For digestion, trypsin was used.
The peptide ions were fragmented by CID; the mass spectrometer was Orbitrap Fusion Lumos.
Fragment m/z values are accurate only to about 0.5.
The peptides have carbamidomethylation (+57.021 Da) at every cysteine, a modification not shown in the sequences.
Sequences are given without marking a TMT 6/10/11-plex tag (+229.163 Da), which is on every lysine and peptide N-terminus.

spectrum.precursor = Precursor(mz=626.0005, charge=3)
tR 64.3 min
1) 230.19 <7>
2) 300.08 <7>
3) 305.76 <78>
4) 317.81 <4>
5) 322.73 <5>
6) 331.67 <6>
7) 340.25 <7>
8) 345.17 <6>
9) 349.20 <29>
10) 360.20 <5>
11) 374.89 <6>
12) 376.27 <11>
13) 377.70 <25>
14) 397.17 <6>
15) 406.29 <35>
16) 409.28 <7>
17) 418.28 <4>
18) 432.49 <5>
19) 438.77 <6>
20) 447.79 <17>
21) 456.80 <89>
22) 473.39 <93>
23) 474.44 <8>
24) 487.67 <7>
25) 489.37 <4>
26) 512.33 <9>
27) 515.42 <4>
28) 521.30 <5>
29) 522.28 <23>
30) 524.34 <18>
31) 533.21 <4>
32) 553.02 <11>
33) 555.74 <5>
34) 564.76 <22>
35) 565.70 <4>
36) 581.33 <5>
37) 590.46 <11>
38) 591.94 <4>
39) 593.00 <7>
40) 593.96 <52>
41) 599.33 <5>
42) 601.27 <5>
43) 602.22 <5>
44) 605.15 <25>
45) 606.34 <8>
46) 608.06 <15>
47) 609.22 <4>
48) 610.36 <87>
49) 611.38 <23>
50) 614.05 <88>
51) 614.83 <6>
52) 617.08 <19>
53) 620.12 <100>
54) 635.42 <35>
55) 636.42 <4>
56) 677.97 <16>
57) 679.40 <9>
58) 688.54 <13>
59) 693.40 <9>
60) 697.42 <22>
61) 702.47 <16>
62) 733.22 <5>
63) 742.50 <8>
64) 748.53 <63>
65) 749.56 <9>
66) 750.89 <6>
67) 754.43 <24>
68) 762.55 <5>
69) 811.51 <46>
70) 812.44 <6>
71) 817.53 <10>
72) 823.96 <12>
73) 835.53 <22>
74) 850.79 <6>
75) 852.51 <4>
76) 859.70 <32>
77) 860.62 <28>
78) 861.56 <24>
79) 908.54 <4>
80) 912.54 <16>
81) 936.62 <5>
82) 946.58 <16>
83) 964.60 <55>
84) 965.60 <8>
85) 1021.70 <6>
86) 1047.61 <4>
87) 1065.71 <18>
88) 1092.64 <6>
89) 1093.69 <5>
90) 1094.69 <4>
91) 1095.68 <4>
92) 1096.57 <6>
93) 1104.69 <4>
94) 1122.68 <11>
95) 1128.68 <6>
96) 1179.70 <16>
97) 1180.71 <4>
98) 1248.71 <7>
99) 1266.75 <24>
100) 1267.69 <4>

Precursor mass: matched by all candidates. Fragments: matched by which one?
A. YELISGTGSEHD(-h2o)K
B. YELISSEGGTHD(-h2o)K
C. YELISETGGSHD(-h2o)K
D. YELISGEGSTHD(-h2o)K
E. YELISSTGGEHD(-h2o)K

It's C: YELISETGGSHD(-h2o)K. How many b and y ions does each candidate match? 16 for A, 16 for B, 28 for C, 17 for D and 16 for E.

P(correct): 0.90
Identified fragments:
620.12 → precursor-H2O^3+
473.39 → y2
456.80 → y7^2+
610.36 → y3
305.76 → y3^2+
748.53 → b4
964.60 → b6
811.51 → y6
635.42 → b3
406.29 → y6^2+
349.20 → y4^2+
1266.75 → b10
754.43 → y5
522.28 → b2
611.38 → y3 isotope
564.76 → y9^2+
835.53 → b5
697.42 → y4
1065.71 → b7
524.34 → b7-H2O^2+
447.79 → y7-H2O^2+
677.97 → y11^2+
946.58 → b6-H2O
912.54 → y7
1179.70 → b9
702.47 → b11^2+
590.46 → b9^2+
553.02 → b8-H2O^2+
1122.68 → b8
376.27 → y1
817.53 → b5-H2O
693.40 → b11-H2O^2+
512.33 → y8-H2O^2+
749.56 → b4 isotope
679.40 → y4-H2O
742.50 → y12^2+
965.60 → b6 isotope
474.44 → y2 isotope
1248.71 → b10-H2O
1128.68 → y9
812.44 → y6 isotope
750.89 → b12^2+
521.30 → y8^2+
1267.69 → b10 isotope
636.42 → b3 isotope
1047.61 → b7-H2O
1180.71 → b9 isotope